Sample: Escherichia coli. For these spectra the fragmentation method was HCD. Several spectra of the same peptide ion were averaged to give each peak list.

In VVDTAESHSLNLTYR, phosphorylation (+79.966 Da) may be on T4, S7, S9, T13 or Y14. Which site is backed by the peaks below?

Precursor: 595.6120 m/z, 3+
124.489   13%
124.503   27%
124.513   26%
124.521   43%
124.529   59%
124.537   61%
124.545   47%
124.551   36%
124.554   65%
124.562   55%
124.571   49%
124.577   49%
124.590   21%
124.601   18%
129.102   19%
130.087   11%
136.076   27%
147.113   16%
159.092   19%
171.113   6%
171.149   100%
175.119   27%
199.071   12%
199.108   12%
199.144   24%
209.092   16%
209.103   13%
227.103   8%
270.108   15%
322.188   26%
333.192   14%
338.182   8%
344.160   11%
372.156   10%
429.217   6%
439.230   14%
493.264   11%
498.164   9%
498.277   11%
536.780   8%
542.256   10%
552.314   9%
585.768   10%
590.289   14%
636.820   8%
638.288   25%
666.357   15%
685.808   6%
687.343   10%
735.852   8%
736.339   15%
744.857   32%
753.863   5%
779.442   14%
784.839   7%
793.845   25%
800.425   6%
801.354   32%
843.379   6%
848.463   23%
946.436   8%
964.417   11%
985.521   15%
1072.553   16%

The modified residue is S9: VVDTAESHS[Phospho]LNLTYR. The assignment to S9 agrees with y8++ at 542.256 and y7+ at 946.436, while the assignment to S7 does not. What is seen for y3+ at 439.230, y5+ at 666.357 and y6+ at 779.442 fits S9 and does not fit T13. Evidence: y8++ at 542.256, y9++ at 585.768 and y7+ at 946.436. Fits S9. Does not fit T4.

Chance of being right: 99%
Peaks accounted for:
175.119	y1+
338.182	y2+
439.230	y3+
552.314	y4+
666.357	y5+
779.442	y6+
946.436	y7+
542.256	y8++
585.768	y9++
685.808	y11++
736.339	y12++
793.845	y13++
843.379	y14++
199.144	b2+
848.463	y7-H3PO4+
985.521	y8-H3PO4+
493.264	y8-H3PO4++
1072.553	y9-H3PO4+
536.780	y9-H3PO4++
636.820	y11-H3PO4++
687.343	y12-H3PO4++
744.857	y13-H3PO4++
784.839	y13-H2O++
171.149	a2+
136.076	imm. Y